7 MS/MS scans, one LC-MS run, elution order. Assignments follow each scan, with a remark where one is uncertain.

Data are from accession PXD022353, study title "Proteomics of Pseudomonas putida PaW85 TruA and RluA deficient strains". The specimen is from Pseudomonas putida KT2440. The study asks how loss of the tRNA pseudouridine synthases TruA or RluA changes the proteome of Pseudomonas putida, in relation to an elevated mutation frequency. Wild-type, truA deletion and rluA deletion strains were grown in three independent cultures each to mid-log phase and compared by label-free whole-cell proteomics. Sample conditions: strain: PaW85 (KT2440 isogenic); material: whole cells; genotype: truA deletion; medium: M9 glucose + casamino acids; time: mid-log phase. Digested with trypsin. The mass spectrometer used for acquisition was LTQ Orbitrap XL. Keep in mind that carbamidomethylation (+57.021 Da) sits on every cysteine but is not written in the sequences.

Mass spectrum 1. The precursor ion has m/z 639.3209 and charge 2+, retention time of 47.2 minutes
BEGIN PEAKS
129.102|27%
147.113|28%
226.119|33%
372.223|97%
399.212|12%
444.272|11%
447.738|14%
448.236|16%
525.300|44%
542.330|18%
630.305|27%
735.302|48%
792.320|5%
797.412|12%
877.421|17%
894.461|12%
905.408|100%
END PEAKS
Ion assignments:
y1 +K 147.113
y3 +PQ 372.223
y5 +GL 542.330
b6 735.302
b7 +G 792.320
b8 +L 905.408
y1-H2O 129.102
y5-NH3 525.300
precursor-NH3(2+) 630.305
PQ internal 226.119
Sequence: NRGYEDGLPQK picked at isotope +1
Probability: 80%
Next best: none found

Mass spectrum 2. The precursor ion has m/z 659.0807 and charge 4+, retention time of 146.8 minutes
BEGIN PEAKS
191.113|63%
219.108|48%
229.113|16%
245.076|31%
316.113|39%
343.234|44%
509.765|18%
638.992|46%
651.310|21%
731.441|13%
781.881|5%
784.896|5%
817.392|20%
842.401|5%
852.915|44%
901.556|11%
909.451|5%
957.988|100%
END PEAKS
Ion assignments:
y15(2+) 781.881
y16(2+) +A 817.392
y17(2+) +A 852.915
y18(2+) +L 909.451
y19(2+) +P 957.988
y19(3+) 638.992
DE internal 245.076
DEA internal 316.113
Sequence: AFLDEAAPLAAGSHVDSTGYRIEGGK picked at isotope +1
Probability: 50%
Next best: AFLDEAAPLAAGSHVDSTGYRIDAGK picked at isotope +1 (prob. 10%)
The evidence is split between these peptides.

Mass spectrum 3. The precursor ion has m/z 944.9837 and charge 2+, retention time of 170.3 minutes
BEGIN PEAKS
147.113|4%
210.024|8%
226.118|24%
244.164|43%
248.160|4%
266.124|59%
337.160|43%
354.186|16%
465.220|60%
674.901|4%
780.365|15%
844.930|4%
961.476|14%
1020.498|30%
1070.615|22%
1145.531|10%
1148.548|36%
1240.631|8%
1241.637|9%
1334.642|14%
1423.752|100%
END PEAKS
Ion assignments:
y1 +K 147.113
y2 +T 248.160
y13 1423.752
y15(2+) +HQ 844.930
b3 +AQH 337.160
b4 +Q 465.220
QP internal 226.118
QH internal 266.124
Sequence: AQHQPFSTLMSEGLLTK picked at isotope +1
Probability: 80%
Next best: AQHQPFSTLM(+15.99)TEGLLAK picked at isotope +1 (prob. 5%)
The evidence is split between these peptides.

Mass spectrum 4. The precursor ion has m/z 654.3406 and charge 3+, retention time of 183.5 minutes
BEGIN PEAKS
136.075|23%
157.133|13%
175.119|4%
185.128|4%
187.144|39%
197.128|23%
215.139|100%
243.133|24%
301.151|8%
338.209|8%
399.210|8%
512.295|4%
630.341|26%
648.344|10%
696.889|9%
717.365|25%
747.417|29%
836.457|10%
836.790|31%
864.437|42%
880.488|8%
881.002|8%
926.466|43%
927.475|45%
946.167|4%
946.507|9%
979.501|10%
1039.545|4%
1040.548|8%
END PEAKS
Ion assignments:
y1 +R 175.119
y5 630.341
y6 +S 717.365
y7 +F 864.437
b6 648.344
b7 +V 747.417
b9-H2O 979.501
imm. Y 136.075
Sequence: RGLTYGVYSVFSPMQVR picked at isotope +1
Probability: 90%
Next best: none found
Theoretical neutral mass: 1959.0037 Da; From protein: Predicted Zn-dependent peptidases (PP_5113, Q88CR7)

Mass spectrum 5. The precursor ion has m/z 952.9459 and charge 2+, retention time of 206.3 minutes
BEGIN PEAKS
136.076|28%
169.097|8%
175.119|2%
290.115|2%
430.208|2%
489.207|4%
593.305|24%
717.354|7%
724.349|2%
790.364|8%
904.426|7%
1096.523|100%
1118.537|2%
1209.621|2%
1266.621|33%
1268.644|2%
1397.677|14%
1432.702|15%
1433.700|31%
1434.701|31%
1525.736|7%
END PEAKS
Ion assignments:
y1 +R 175.119
y5 593.305
y6 +M 724.349
y9 +PQF 1096.523
y10 +L 1209.621
y11 +G 1266.621
y12 +M 1397.677
y14 +GA 1525.736
b3-H2O 290.115
b6-H2O 489.207
b9-H2O 790.364
imm. Y 136.076
Sequence: GSYAGAMGLPQFMPSSFR picked at isotope +1
Probability: 90%
Next best: none found
Theoretical neutral mass: 1902.8757 Da; From protein: Membrane-bound lytic murein transglycosylase B (mltB, Q88DM0)

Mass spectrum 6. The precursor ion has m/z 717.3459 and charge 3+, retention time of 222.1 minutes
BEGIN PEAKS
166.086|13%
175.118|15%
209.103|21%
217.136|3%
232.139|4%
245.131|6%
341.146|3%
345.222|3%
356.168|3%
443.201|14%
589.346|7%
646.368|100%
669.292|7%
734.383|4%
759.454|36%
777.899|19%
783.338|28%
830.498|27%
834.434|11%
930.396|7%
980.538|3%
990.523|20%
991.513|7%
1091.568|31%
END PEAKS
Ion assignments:
y1 +R 175.118
y2 +G 232.139
y3 +L 345.222
y5 +ML 589.346
y6 +G 646.368
y7 +I 759.454
y8 +A 830.498
y9 +C 990.523
y10 +T 1091.568
b2 +AH 209.103
b3 +F 356.168
b4 +S 443.201
b6 +PE 669.292
b7 +N 783.338
b8 +F 930.396
ML-CO internal 217.136
ML internal 245.131
PEN internal 341.146
Sequence: AHFSPENFQTCAIGMLLGR picked at isotope +1
Probability: 90%
Next best: AHFSPENFQ(+0.98)TCAIGMLLGR (prob. 5%)
Deamidation and a 13C precursor both add about 1 Da.
Theoretical neutral mass: 2148.0245 Da; From protein: Transcriptional regulator EmrR (PP_3550, Q88H15)

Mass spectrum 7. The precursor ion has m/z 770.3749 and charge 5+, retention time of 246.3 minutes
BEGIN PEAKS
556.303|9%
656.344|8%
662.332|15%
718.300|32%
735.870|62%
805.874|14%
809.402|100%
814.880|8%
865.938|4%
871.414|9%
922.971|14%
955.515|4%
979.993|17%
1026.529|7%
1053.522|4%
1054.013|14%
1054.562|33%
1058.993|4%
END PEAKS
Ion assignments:
y12(2+) 662.332
y13(2+) +F 735.870
y14(2+) +F 809.402
y15(2+) +L 865.938
y16(2+) +N 922.971
y18(2+) +FN(+0.98) 1054.013
b6 718.300
b15(2+) 814.880
b16(2+) +L 871.414
b15-H2O(2+) 805.874
Sequence: MM(+15.99)RPGEPPTKDAAETLFN(+0.98)NLFFSAERYDLSAVGR
Probability: 25%
Next best: M(+15.99)MRPGEPPTKDAAETLFN(+0.98)NLFFSAERYDLSAVGR (prob. 20%); M(+15.99)MRPGEPPTKDAAETLFNNLFFSAERYDLSAVGR picked at isotope +1 (prob. 15%)